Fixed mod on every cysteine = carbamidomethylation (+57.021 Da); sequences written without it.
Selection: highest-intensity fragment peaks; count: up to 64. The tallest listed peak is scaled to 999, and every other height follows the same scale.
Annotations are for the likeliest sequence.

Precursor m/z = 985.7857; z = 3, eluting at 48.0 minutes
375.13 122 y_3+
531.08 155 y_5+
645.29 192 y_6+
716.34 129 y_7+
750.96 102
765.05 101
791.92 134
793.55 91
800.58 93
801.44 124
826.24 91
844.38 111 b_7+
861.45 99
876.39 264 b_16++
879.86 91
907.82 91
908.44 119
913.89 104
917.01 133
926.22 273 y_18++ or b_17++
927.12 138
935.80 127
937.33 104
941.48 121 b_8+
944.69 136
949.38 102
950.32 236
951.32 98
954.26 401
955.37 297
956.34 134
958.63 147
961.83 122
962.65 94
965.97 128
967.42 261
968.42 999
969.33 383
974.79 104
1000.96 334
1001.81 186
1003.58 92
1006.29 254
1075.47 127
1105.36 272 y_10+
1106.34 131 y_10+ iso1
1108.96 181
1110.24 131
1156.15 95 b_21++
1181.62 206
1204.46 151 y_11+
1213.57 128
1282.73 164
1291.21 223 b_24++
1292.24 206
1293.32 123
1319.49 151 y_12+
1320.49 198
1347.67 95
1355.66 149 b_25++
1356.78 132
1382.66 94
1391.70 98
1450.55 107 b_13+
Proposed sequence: WLATDKEPYSTSASVDVDCNANGVEAR
Probability: 99%
Competing matches: none in contention
Calculated mass: 2954.3352 Da; Share of listed intensity explained: 25%; Cleavages seen: 11 of 26; Stretches of unproven order: W1-E7, Y9-A13, S14-V15, D18-N20, G23-V24, A26-R27

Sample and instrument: Proteins were cut into peptides with trypsin. Fragment ions were generated by CID. Expect fragment mass errors of up to 0.5 m/z.